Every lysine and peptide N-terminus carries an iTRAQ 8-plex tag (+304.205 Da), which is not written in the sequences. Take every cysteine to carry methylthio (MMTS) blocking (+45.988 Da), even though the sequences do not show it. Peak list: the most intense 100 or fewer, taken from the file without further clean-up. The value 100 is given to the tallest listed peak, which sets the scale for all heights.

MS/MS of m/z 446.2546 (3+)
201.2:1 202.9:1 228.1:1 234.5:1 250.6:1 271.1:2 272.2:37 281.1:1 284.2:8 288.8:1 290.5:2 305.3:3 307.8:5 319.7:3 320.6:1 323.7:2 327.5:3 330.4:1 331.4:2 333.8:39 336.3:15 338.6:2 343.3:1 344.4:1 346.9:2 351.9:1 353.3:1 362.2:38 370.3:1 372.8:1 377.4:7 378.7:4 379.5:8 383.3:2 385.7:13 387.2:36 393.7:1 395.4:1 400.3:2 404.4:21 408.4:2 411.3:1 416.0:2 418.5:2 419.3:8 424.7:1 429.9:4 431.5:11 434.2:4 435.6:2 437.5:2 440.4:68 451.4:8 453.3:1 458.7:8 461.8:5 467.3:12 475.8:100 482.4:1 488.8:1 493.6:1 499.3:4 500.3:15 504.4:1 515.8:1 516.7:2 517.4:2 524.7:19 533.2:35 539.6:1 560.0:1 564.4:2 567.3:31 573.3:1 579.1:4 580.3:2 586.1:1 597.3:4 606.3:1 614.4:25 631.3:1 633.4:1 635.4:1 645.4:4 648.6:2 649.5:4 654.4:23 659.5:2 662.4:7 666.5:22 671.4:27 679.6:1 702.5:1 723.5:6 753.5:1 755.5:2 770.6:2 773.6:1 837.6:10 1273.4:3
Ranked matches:
* VYVGNLDPR 99%
Calculated mass: 1335.7454 Da
Intensity explained: 78%
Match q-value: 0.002
Ions assigned:
y2 +PR	272.2
y3 +D	387.2
y4 +L	500.3
y5 +N	614.4
y5^2	307.8
y6 +G	671.4
y6^2	336.3
y7 +V	770.6
y7^2	385.7
y8^2 +Y	467.3
b1 +V	404.4
b2 +Y	567.3
b2^2	284.2
b3 +V	666.5
b3^2	333.8
b4 +G	723.5
b4^2	362.2
b5 +N	837.6
b5^2	419.3
b6^2 +L	475.8
b7^2 +D	533.2
y5-17	597.3
y6-17	654.4
b7-18^2 or b7-17^2	524.7
precursor-18^3	440.4

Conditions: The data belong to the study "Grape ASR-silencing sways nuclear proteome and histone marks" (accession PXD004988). Organism of origin: Vitis vinifera. The study examines how RNAi knockdown of the grape ASR gene VvMSA affects the nuclear proteome of embryogenic cells. Nuclear proteins from wild-type and VvMSA-RNAi cells, four biological replicates each, were split into three sequential extraction fractions. Each fraction set was compared by iTRAQ 8-plex after SCX peptide fractionation. The sample: strain: 41B embryogenic cell line; material: nuclei of embryogenic suspension cells; medium: half-strength MS medium with glycerol, maltose and naphthoxyacetic acid; extract: NaCl fraction (nucleosolic proteins); itraq mix: wild type (4 channels) and VvMSA-RNAi (4 channels). The proteins were cleaved with trypsin. Instrument used: LTQ Orbitrap Velos. Fragment masses are of low resolution, good to about 0.5 m/z.